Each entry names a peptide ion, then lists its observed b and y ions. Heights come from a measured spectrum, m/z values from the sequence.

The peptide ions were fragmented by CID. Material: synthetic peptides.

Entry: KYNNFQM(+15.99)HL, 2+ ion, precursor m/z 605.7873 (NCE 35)
1082.472 | 386 (y8)
1079.473 | 29 (b8)
942.414 | 296 (b7)
919.409 | 211 (y7)
805.366 | 158 (y6)
795.378 | 125 (b6)
691.323 | 150 (y5)
667.320 | 73 (b5)
544.255 | 74 (y4)
541.740 | 230 (y8^2)
540.240 | 999 (b8^2)
520.251 | 28 (b4)
471.711 | 10 (b7^2)
460.208 | 6 (y7^2)
416.196 | 148 (y3)
406.208 | 25 (b3)
403.187 | 18 (y6^2)
398.193 | 20 (b6^2)
346.165 | 5 (y5^2)
334.164 | 11 (b5^2)
292.166 | 76 (b2)
269.161 | 220 (y2)

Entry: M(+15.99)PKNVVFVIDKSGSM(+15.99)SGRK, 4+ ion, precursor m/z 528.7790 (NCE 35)
1181.594 | 1 (y11)
1159.618 | 7 (b10)
1068.510 | 2 (y10)
1044.591 | 3 (b9)
983.498 | 1 (b18^2)
953.483 | 6 (y9)
934.507 | 2 (y17^2)
931.507 | 32 (b8)
905.447 | 1 (b17^2)
870.459 | 11 (y16^2)
833.421 | 63 (b15^2)
832.439 | 119 (b7)
825.388 | 25 (y8)
813.438 | 4 (y15^2)
763.903 | 18 (y14^2)
738.356 | 14 (y7)
716.387 | 21 (b13^2)
714.369 | 999 (y13^2)
687.876 | 53 (b12^2)
685.370 | 204 (b6)
681.335 | 6 (y6)
656.001 | 68 (b18^3)
655.691 | 68 (y18^3)
640.835 | 418 (y12^2)
623.340 | 126 (y17^3)
594.303 | 52 (y5)
591.301 | 490 (y11^2)
586.302 | 213 (b5)
584.960 | 24 (b16^3)
580.642 | 41 (y16^3)
580.313 | 41 (b10^2)
555.949 | 17 (b15^3)
542.628 | 13 (y15^3)
534.759 | 91 (y10^2)
509.605 | 176 (y14^3)
506.938 | 54 (b14^3)
487.233 | 24 (b4)
477.245 | 244 (y9^2)
476.582 | 212 (y13^3)
466.257 | 168 (b8^2)
447.267 | 24 (y4)
427.559 | 163 (y12^3)
416.723 | 149 (b7^2)
413.198 | 45 (y8^2)
394.536 | 118 (y11^3)
373.190 | 12 (b3)
369.682 | 7 (y7^2)
360.235 | 15 (y3)
356.842 | 14 (y10^3)
343.189 | 70 (b6^2)
341.171 | 10 (y6^2)
318.499 | 38 (y9^3)
303.214 | 5 (y2)
297.655 | 33 (y5^2)
293.655 | 16 (b5^2)
245.095 | 9 (b2)
244.120 | 17 (b4^2)
224.137 | 2 (y4^2)
187.099 | 4 (b3^2)
152.111 | 1 (y2^2)

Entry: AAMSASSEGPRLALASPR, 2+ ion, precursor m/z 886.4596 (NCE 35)
1597.800 | 41 (b17)
1500.748 | 289 (b16)
1498.797 | 3 (y15)
1413.715 | 195 (b15)
1411.765 | 11 (y14)
1342.678 | 120 (b14)
1340.728 | 23 (y13)
1253.696 | 30 (y12)
1229.594 | 115 (b13)
1166.664 | 35 (y11)
1158.557 | 56 (b12)
1045.473 | 117 (b11)
1037.621 | 253 (y10)
980.600 | 29 (y9)
889.372 | 2 (b10)
815.422 | 65 (y16^2)
799.404 | 56 (b17^2)
792.319 | 70 (b9)
750.877 | 51 (b16^2)
749.902 | 99 (y15^2)
735.298 | 67 (b8)
727.446 | 248 (y7)
707.361 | 46 (b15^2)
706.386 | 140 (y14^2)
670.868 | 51 (y13^2)
627.352 | 63 (y12^2)
615.301 | 46 (b13^2)
614.362 | 177 (y6)
583.836 | 77 (y11^2)
543.325 | 122 (y5)
523.240 | 10 (b11^2)
519.314 | 999 (y10^2)
519.223 | 999 (b6)
490.804 | 95 (y9^2)
432.191 | 30 (b5)
430.241 | 131 (y4)
361.154 | 45 (b4)
359.204 | 93 (y3)
274.122 | 5 (b3)
272.172 | 75 (y2)